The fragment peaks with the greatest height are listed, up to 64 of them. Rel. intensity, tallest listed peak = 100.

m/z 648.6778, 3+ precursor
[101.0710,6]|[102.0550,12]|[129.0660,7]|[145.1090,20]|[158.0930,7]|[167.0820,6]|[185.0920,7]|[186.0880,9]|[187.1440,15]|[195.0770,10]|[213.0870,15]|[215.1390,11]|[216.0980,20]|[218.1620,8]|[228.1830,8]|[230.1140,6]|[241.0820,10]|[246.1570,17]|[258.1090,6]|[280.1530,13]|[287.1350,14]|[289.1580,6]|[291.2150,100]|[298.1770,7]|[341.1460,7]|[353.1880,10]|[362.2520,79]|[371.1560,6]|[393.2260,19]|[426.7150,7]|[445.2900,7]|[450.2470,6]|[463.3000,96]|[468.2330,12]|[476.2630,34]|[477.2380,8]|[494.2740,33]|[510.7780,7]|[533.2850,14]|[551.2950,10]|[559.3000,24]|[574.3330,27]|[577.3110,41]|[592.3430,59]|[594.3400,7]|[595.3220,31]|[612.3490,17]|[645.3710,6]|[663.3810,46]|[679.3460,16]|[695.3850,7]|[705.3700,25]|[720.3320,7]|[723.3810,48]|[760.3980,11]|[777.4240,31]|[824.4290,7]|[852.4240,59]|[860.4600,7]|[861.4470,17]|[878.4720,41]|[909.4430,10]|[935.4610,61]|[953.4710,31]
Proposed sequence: [iTRAQ4plex]-TFTTQETITNAETAK[iTRAQ4plex]
Chance of being right: 0.99
Alternatives: none close
Mass error: +1.3 ppm | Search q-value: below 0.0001 | Order taken from the database: none
Peaks accounted for:
  291.2150 y1
  463.3000 y3
  362.2520 y2
  935.4610 b7-H2O
  852.4240 b6
  592.3430 y4
  723.3810 b5
  663.3810 y5
  577.3110 b4-H2O
  878.4720 y7
  476.2630 b3-H2O
  494.2740 b3
  777.4240 y6
  953.4710 b7
  595.3220 b4
  574.3330 y4-H2O
  705.3700 b5-H2O
  216.0980 int TN
  145.1090 cleaved tag
  393.2260 b2
  246.1570 b1
  861.4470 y7-NH3
  187.1440 int TI-CO
  287.1350 int TNA
  102.0550 Imm-E
  760.3980 y6-NH3
  215.1390 int TI
  186.0880 int NA
  218.1620 a1
  824.4290 a6
  695.3850 a5
  158.0930 int NA-CO
  445.2900 y3-H2O
  860.4600 y7-H2O
  230.1140 int TQ
  258.1090 int QE
  645.3710 y5-H2O
  101.0710 Imm-Q

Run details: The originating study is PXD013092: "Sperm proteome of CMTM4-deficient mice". organism=Mus musculus. Digestion: trypsin. Which instrument? Q Exactive.